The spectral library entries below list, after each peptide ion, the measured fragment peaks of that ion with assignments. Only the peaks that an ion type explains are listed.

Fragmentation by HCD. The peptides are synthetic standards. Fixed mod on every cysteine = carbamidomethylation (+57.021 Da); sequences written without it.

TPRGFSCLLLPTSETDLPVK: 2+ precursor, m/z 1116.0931
[
#1 343.234|100% [y3+]
#2 1145.616|67% [b10+]
#3 1086.569|39% [y10+]
#4 456.319|38% [y4+]
#5 1776.865|32% [b16+ iso1]
#6 1775.872|23% [b16+]
#7 631.256|21% [PTSETD internal]
#8 1032.530|18% [b9+]
#9 147.113|17% [y1+]
#10 1107.589|16% [p-NH3++]
#11 1888.975|13% [b17+]
#12 197.129|13% [PV internal]
#13 169.134|12% [PV-CO internal]
#14 672.393|10% [y6+]
#15 1107.086|9% [p-H2O++]
#16 888.449|8% [b16++]
#17 129.102|8% [y1-H2O+]
#18 1199.650|7% [y11+]
#19 246.181|7% [y2+]
#20 571.349|5% [y5+]
#21 130.085|5% [y1-NH3+]
#22 944.988|4% [b17++]
#23 1004.543|4% [a9+]
#24 325.224|4% [y3-H2O+]
#25 919.459|4% [b8+]
#26 1559.805|4% [b14+]
#27 199.108|3% [b2+]
]
Posterior probability: 0.99

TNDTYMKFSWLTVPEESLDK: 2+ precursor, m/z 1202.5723
[
#1 817.393|100% [y7+]
#2 1403.705|17% [y12+]
#3 1001.436|17% [b8+]
#4 671.291|15% [PEESLD internal]
#5 1130.580|14% [y10+]
#6 462.253|13% [y4+]
#7 577.226|13% [b5-H2O+]
#8 262.140|12% [y2+]
#9 129.102|10% [y1-H2O+]
#10 432.172|10% [b4+]
#11 916.466|9% [y8+]
#12 1550.778|8% [y13+]
#13 414.160|8% [b4-H2O+]
#14 591.299|8% [y5+]
#15 1017.521|8% [y9+]
#16 1678.864|8% [y14+]
#17 1587.755|8% [b13+]
#18 799.388|8% [y7-H2O+]
#19 595.236|7% [b5+]
#20 1193.558|6% [p-H2O++]
#21 556.265|6% [PEESL internal]
#22 1316.682|6% [y11+]
#23 443.177|6% [PEES internal]
#24 313.113|5% [b3-H2O+]
#25 1112.576|5% [y10-H2O+]
#26 726.279|5% [b6+]
#27 720.345|5% [y6+]
#28 147.112|5% [y1+]
#29 375.224|5% [y3+]
#30 1387.639|4% [b11+]
#31 331.124|4% [b3+]
]
Posterior probability: 0.99

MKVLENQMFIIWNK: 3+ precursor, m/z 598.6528
[
#1 820.470|100% [y6+]
#2 560.319|75% [y4+]
#3 673.403|71% [y5+]
#4 447.235|51% [y3+]
#5 843.439|44% [b7+]
#6 261.157|32% [y2+]
#7 951.514|30% [y7+]
#8 120.081|28% [Imm-F]
#9 974.481|27% [b8+]
#10 422.223|26% [b7++]
#11 129.102|21% [y1-H2O+]
#12 1121.547|16% [b9+]
#13 826.417|14% [b7-NH3+]
#14 104.053|12% [Imm-M]
#15 957.453|10% [b8-NH3+]
#16 601.335|9% [b5+]
#17 260.142|9% [b2+]
#18 487.742|8% [b8++]
#19 1104.527|6% [b9-NH3+]
#20 358.195|6% [b6++]
#21 243.109|6% [NQ internal]
#22 472.297|6% [b4+]
#23 1234.628|6% [b10+]
#24 430.211|6% [y3-NH3+]
#25 337.205|6% [y5++]
#26 159.092|6% [Imm-W]
#27 413.710|6% [b7-NH3++]
#28 698.344|5% [b6-NH3+]
#29 359.210|4% [b3+]
#30 831.950|4% [y13++]
#31 584.306|4% [b5-NH3+]
#32 147.113|4% [y1+]
#33 374.245|4% [FII internal]
#34 301.131|4% [WN internal]
#35 251.122|4% [MF-CO internal]
#36 410.739|4% [y6++]
#37 592.976|4% [p-NH3+++]
#38 213.159|4% [VL internal]
#39 552.767|3% [b9-NH3++]
#40 280.662|3% [y4++]
#41 279.116|3% [MF internal]
]
Posterior probability: 0.99